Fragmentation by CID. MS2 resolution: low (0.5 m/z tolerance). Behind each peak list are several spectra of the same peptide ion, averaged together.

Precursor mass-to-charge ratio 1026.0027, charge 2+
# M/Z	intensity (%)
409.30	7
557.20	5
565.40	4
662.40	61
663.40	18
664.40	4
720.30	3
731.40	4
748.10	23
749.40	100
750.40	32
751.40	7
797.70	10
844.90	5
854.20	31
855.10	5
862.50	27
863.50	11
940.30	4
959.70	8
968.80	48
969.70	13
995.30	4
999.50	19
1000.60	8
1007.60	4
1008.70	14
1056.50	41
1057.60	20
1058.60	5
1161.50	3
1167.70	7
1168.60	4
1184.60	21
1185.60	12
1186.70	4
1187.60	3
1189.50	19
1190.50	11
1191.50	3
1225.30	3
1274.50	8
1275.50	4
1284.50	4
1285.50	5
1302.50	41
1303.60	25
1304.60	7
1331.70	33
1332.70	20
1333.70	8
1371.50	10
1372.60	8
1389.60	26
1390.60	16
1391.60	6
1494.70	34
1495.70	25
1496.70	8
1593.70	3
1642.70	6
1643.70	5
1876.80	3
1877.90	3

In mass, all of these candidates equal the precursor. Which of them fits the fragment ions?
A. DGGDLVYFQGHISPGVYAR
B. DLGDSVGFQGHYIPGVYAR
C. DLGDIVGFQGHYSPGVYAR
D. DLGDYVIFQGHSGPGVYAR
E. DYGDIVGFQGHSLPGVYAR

A (DGGDLVYFQGHISPGVYAR).

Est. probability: 99%
Peaks accounted for:
749.40 y_7
662.40 y_6
968.80 y_18++
1302.50 b_12
1056.50 y_10
1494.70 y_13
1331.70 y_12
750.40 y_7 isotope
854.20 y_15++
862.50 y_8
1389.60 b_13
1495.70 y_13 isotope
1303.60 b_12 isotope
748.10 y_13++
1184.60 y_11
1332.70 y_12 isotope
1057.60 y_10 isotope
999.50 y_9
1189.50 b_11
663.40 y_6 isotope
1390.60 b_13 isotope
1185.60 y_11 isotope
863.50 y_8 isotope
1190.50 b_11 isotope
797.70 y_14++
1371.50 b_13-H2O
1000.60 y_9 isotope
959.70 y_18-H2O++
1274.50 a_12
409.30 y_3
1167.70 y_11-NH3
1642.70 b_16
557.20 b_6
1285.50 b_12-NH3
1643.70 b_16 isotope
844.90 y_15-H2O++
1284.50 b_12-H2O
1168.60 y_11-NH3 isotope
995.30 b_9
565.40 y_5
731.40 y_7-H2O
1877.90 b_18 isotope
1593.70 y_14
1161.50 a_11
1876.80 b_18
720.30 b_7